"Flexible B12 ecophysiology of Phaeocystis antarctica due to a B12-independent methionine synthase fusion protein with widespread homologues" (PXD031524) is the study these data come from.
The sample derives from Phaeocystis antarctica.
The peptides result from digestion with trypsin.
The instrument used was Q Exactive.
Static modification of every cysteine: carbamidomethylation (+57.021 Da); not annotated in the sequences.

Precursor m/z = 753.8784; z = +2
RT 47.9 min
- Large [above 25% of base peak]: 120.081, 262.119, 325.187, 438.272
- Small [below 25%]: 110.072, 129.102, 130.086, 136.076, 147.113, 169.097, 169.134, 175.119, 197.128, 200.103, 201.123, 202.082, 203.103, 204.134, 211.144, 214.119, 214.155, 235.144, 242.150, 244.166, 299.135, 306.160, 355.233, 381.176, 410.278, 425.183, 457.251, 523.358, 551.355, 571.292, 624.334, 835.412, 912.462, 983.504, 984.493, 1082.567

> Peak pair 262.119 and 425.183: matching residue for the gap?
For a gap of 163.064, the match is tyrosine (Y), with residue mass 163.063.

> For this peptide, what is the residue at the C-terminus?
R = arginine.

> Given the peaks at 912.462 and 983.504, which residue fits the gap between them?
Gap: 71.042 | Match: alanine (A) | Residue mass: 71.037

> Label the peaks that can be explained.
120.08: immonium F, 136.08: immonium Y, 175.12: y_1, 262.12: b_2, 325.19: LNP internal, 425.18: b_3, 457.25: y_4, 571.29: y_5, 912.46: y_8, 983.50: y_9, 1082.57: y_10

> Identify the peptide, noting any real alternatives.
FNYVANNLNPANR (prob. 0.99)

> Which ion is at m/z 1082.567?
At m/z 1082.567 the ion is y_10, which denotes the last 10 residues (VANNLNPANR), charge 1+.

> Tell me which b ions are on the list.
b2 and b3.

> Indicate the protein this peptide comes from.
Uncharacterized protein (PANT1444_LOCUS1300, A0A7S0DXU9), residues 110 to 122.